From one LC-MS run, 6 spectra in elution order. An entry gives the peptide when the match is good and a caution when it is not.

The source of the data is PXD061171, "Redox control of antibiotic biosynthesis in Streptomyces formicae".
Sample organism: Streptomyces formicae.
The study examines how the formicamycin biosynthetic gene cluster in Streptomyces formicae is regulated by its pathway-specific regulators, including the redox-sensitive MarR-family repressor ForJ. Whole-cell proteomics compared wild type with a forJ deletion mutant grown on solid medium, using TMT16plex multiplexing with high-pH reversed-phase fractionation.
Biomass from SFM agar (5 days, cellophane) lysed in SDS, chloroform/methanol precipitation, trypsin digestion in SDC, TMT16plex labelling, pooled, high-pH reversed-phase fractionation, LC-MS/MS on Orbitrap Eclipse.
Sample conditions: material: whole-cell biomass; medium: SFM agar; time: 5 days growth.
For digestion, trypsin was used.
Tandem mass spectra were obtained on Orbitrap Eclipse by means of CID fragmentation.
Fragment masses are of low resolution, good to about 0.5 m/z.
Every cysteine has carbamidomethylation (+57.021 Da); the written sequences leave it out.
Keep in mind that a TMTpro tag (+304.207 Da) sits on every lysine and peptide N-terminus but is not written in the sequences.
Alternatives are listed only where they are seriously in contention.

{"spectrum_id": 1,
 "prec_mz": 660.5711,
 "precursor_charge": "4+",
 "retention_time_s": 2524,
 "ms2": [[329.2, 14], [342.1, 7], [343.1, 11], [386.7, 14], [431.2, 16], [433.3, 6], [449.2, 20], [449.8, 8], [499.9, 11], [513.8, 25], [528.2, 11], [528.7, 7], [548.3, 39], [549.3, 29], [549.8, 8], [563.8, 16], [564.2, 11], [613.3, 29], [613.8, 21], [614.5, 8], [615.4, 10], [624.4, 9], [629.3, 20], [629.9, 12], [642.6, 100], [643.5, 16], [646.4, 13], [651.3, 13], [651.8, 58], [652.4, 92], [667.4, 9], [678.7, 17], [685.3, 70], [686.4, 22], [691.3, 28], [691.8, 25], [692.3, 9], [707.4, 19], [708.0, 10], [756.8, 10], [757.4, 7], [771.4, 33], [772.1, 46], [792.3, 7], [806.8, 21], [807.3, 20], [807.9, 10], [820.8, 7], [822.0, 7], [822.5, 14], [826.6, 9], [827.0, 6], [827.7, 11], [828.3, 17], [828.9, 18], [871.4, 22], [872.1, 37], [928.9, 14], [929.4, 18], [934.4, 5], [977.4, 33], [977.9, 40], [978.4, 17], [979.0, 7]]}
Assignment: QDHPDEACGVVAGPEGTGRPER isolated at M+1
Assignment confidence: 0.90
Close rivals: none
Order taken from the database: G9-V10, P14-E15, G16-R22
Marked peaks: {"433.3": "b1", "449.2": "b5^2+", "499.9": "y9^2+", "513.8": "b6^2+", "548.3": "b2", "563.8": "y11^2+", "613.3": "y12^2+", "629.3": "b8^2+", "652.4": "y19^3+", "667.4": "b3-18", "685.3": "b3", "686.4": "b3 iso1", "691.3": "y14^2+", "707.4": "b10^2+", "756.8": "b11^2+", "771.4": "y15^2+", "792.3": "b12^2+", "806.8": "y16^2+", "820.8": "b13^2+", "871.4": "y17^2+", "928.9": "y18^2+", "934.4": "b15^2+", "977.9": "y19^2+"}

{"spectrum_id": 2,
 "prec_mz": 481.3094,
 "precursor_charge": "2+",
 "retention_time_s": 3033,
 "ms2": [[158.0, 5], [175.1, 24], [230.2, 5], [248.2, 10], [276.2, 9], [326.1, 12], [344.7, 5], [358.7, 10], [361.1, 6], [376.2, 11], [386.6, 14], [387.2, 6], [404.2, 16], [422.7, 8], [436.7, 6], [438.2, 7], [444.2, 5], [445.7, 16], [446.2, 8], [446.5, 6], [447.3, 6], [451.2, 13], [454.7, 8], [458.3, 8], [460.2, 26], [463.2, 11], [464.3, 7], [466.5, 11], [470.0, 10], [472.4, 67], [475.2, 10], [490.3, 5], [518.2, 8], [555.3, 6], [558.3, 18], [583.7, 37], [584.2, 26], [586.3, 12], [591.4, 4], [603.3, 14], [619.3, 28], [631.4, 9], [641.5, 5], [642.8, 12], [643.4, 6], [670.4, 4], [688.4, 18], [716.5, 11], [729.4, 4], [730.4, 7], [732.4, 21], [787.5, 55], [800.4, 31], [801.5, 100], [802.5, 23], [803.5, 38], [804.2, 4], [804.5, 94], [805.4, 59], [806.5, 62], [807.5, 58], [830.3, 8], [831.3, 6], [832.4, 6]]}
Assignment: AAALGVR
Assignment confidence: 0.60
Close rivals: none
Marked peaks: {"158.0": "y1-17", "175.1": "y1", "376.2": "b1", "444.2": "y4", "472.4": "parent-18^2+", "490.3": "a3", "518.2": "b3", "586.3": "y6", "631.4": "b4", "670.4": "b5-18", "688.4": "b5", "787.5": "b6"}

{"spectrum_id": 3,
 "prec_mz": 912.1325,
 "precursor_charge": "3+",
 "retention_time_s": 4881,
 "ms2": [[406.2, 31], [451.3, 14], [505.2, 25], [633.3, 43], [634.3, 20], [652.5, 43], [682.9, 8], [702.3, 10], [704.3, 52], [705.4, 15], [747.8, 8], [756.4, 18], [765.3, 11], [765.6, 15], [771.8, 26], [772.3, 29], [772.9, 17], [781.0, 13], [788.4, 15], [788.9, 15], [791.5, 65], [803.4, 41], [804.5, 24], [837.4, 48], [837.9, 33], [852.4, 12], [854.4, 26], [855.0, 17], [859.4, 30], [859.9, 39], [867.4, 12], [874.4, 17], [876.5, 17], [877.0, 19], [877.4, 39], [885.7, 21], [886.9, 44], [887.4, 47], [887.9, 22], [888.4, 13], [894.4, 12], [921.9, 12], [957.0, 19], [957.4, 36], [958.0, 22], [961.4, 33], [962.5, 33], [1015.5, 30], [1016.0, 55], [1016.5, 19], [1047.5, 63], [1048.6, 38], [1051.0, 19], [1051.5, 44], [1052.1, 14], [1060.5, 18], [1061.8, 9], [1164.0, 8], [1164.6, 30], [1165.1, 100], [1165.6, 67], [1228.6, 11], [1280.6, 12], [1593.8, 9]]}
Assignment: no peptide assigned

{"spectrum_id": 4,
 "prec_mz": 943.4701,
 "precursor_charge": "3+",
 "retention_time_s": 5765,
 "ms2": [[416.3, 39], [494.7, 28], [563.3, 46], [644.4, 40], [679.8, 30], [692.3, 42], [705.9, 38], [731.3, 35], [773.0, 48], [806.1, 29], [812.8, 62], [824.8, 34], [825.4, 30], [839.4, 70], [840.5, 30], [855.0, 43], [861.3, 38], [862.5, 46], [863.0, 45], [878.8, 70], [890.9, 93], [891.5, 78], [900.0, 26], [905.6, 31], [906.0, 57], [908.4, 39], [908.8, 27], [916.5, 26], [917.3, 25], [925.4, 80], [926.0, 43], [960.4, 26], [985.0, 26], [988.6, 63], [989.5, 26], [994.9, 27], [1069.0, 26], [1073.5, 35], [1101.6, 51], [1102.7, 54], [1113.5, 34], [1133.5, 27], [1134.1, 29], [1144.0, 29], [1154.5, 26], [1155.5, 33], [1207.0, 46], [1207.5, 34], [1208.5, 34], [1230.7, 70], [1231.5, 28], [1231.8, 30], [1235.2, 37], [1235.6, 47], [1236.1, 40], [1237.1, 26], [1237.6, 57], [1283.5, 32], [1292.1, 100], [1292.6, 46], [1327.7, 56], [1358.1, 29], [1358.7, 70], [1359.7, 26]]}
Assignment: unidentified

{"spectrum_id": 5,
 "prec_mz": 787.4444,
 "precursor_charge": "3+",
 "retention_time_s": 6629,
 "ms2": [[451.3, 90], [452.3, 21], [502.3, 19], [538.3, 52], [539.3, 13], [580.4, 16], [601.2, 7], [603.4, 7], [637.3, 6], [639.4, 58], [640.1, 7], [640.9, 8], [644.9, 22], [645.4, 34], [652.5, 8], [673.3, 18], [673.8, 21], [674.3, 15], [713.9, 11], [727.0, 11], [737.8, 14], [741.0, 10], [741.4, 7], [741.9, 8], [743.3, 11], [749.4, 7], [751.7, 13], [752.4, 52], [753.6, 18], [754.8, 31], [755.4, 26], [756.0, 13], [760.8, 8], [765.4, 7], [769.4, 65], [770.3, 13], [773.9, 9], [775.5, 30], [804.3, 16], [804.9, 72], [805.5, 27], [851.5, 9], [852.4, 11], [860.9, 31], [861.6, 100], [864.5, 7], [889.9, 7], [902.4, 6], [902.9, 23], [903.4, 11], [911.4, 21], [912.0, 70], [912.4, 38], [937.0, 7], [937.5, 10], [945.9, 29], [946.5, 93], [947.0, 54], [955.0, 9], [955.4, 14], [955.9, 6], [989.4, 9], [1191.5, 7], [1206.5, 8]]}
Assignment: unknown

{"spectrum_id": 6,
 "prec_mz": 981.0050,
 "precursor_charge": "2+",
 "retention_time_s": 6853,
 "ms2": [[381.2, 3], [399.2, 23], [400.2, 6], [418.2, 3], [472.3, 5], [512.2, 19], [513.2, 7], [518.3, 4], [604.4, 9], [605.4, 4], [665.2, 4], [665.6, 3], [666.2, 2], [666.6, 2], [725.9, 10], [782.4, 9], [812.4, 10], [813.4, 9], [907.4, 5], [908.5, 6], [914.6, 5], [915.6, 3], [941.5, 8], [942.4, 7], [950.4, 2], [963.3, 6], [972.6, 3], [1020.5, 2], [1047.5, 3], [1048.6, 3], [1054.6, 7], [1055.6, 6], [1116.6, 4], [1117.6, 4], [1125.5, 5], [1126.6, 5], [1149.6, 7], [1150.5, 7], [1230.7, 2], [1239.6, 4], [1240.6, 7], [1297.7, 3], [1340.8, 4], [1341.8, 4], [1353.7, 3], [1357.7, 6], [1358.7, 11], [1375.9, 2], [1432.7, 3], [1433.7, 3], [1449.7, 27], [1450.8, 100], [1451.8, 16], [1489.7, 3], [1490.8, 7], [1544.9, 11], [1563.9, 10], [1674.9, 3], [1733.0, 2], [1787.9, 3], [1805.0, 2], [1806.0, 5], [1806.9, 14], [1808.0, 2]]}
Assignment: no confident match